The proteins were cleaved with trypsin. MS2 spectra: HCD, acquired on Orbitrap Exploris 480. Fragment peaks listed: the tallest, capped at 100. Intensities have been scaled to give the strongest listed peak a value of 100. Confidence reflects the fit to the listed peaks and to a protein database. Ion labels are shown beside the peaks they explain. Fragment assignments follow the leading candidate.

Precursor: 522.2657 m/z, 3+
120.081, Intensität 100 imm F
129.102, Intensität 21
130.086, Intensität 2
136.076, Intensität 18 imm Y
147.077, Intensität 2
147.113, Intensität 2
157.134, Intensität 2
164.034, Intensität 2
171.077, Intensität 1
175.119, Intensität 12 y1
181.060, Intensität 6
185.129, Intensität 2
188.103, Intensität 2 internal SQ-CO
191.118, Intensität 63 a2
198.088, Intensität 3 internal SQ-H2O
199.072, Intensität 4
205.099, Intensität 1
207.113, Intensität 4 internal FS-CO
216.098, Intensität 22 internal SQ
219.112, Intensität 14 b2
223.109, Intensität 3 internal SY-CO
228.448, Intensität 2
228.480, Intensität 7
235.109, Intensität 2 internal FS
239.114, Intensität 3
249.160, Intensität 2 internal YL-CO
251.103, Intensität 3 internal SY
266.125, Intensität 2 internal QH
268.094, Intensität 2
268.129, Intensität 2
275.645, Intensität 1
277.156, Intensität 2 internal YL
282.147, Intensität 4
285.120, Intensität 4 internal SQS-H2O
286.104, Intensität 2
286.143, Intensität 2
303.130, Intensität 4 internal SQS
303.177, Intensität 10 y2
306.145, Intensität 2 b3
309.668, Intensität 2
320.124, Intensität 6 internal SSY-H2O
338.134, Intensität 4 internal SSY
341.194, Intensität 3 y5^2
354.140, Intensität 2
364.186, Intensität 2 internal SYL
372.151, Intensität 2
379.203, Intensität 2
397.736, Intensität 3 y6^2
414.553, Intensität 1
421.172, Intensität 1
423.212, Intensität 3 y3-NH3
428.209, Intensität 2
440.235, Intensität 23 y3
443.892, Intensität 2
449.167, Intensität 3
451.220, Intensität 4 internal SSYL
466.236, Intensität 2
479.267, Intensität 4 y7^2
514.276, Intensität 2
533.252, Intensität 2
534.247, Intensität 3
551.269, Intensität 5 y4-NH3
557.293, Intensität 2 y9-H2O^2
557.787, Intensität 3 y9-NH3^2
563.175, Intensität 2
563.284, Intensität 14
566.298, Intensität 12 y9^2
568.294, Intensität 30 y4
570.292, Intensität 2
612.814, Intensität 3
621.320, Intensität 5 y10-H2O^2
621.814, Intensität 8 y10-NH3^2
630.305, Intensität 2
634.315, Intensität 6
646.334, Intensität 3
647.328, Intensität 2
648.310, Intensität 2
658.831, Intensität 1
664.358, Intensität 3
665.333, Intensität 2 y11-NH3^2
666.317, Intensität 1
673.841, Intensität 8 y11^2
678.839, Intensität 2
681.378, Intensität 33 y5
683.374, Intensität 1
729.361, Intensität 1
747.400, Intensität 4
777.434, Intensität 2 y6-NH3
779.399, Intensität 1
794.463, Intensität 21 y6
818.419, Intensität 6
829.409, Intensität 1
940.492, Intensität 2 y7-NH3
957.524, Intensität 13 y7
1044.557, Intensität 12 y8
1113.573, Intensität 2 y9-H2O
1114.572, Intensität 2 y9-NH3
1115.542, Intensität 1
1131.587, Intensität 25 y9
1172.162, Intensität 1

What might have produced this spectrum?
  AFSQSSYLIQHQR: 99%

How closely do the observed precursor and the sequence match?
m/z (calc) = 522.2671; error = -2.6 ppm.

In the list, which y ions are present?
y1, y2, y3, y4, y5, y6, y7, y8, y9 and y11.